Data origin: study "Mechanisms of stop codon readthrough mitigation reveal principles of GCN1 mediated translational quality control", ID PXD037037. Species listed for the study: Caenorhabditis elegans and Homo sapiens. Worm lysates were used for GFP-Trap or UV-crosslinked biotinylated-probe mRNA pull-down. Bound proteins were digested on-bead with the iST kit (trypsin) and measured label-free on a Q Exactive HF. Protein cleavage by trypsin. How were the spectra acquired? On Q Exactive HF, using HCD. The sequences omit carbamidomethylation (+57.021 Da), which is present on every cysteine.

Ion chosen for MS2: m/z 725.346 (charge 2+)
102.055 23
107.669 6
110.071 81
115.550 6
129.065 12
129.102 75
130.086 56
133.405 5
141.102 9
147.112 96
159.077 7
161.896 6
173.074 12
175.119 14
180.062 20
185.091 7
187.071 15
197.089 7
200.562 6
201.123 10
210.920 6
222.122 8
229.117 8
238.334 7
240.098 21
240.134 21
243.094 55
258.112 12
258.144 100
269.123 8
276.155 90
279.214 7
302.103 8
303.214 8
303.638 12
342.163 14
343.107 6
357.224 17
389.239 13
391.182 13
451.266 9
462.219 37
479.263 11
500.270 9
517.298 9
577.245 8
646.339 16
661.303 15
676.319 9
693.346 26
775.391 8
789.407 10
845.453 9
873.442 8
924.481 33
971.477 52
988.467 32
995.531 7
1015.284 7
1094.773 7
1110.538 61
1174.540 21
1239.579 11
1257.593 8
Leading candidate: ERVM[Oxidation]EIVDADEK - 0.99
Monoisotopic mass: 1448.6817 Da
Share of listed intensity explained: 59%
Cleavages seen: 7 of 11
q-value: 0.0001
Protein: FACT complex subunit SPT16 (SUPT16H, Q9Y5B9)
Position in protein: 200-211
Precursor neutral mass: 1448.677 Da
Stretches of unproven order: E1-E5
Labelled peaks: a1 102.055, y1-18 129.102, y1-17 130.086, y1 147.112, int(DA-28) 159.077, int(DA) 187.071, y2-18 258.144, b2-17 269.123, y2 276.155, a3 357.224, y3 391.182, y4 462.219, y5 577.245, b5 661.303, y6 676.319, prec-64^2+ 693.346, y7 789.407, a7 845.453, b7 873.442, b8-64 924.481, b8 988.467, b10-64 1110.538, b10 1174.540, b11-64 1239.579